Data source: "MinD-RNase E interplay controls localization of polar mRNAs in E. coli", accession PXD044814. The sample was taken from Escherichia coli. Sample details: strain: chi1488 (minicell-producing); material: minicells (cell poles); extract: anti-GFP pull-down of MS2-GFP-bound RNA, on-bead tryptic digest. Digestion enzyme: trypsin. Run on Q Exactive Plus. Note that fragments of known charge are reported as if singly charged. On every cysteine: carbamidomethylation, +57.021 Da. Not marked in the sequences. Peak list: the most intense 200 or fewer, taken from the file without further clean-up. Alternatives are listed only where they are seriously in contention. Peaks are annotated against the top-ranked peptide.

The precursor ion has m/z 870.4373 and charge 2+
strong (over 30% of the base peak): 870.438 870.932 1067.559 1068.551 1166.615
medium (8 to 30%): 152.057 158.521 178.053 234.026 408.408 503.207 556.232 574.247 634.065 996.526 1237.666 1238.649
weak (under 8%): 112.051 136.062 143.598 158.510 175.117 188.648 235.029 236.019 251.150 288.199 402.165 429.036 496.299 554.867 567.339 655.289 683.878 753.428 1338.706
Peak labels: 175.117 -> y1 +R; 288.199 -> y2 +L; 496.299 -> y4 +AH; 567.339 -> y5 +A; 753.428 -> y7 +SV; 996.526 -> y9 +QD; 1067.559 -> y10 +A; 1166.615 -> y11 +V; 1237.666 -> y12 +A; 1338.706 -> y13 +T; 402.165 -> b4; 503.207 -> b5 +T; 574.247 -> b6 +A; 556.232 -> b6-H2O; 870.438 -> precursor++; 251.150 -> int(HL); 870.932 -> precursor++ isotope
Likeliest peptide: SGEQTAVAQDSVAAHLR (confidence 99%)
PTMs: none
Formula: C71H118N24O27
Explained intensity: 67%
Cleavages seen: 10 of 16
Protein: Histidine--tRNA ligase (hisS, P60908)
Location: 404-420
Species: Escherichia coli
Residues the ladder does not order: S1-Q4, Q9-D10, S11-V12, A14-H15